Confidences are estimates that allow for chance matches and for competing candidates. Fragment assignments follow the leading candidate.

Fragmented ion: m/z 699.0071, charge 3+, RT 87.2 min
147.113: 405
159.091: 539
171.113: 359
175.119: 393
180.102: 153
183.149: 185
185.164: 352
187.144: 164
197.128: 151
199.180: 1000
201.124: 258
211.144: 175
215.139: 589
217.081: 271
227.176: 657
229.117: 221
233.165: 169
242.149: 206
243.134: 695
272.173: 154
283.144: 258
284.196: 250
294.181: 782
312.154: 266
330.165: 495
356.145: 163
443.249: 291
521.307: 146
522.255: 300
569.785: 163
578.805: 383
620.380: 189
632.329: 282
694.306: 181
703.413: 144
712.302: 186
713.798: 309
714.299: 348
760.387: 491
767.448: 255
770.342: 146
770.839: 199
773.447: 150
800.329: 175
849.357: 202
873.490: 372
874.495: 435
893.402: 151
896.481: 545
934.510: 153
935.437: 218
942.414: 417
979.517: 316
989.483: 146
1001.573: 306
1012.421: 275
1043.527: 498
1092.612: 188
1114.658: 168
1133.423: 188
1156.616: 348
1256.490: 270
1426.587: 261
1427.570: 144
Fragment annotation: 147.113 [y1]; 199.180 [a2]; 227.176 [b2]; 284.196 [internal-ILG]; 294.181 [y2]; 312.154 [internal-LTD-H2O]; 330.165 [internal-LTD]; 443.249 [b4]; 712.302 [y6]; 713.798 [y12²⁺]; 714.299 [y12²⁺ M+1]; 770.342 [y13²⁺]; 770.839 [y13²⁺ M+1]; 849.357 [y7]; 1012.421 [y8]; 1256.490 [y10]; 1426.587 [y12]
Possible sequences:
  LLTDILGIEDYHGDMDFK (prob. 0.99)
Calculated monoisotopic mass: 2093.9980 Da
Error: +0.7 ppm
Explained intensity: 33%
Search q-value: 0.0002
Protein match: Polyribonucleotide nucleotidyltransferase 1, mitochondrial (PNPT1, A0AAA9T7E7)
Location: 516-533
Species: Bos taurus
Order not shown by the fragments: T3-D4, G7-I8, E9-D10, G13-D16
Likely interfering peptide: LEIM(+15.99)EFVNFLK (2+), giving 243.134 [b2]; 521.307 [y4]; 620.380 [y5]; 767.448 [y6]; 1043.527 [y8]

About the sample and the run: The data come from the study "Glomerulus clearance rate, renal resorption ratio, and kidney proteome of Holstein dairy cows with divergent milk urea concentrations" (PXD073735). The sample was obtained from Bos taurus. Recorded for this sample: strain: German Holstein; material: kidney cortex and medulla; medium: total mixed ration, 15% crude protein. Enzyme used for proteolysis: trypsin. The instrument was Q Exactive HF.